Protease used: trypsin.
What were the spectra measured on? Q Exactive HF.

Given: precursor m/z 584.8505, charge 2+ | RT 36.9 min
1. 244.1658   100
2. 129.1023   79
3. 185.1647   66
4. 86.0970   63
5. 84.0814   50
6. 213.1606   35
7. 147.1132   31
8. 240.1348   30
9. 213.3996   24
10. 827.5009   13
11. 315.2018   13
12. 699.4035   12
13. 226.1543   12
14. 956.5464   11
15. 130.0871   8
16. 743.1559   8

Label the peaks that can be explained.
147.11: y1+ +K
244.17: y2+ +P
315.20: y3+ +A
699.40: y7+
827.50: y8+ +K
956.55: y9+ +E
213.16: b2+ +LV
129.10: y1-H2O+
130.09: y1-NH3+
226.15: y2-H2O+
185.16: a2+
84.08: imm. K-NH3
86.10: imm. L/I

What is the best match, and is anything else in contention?
LVEKAEALAPK
Estimated probability: 0.99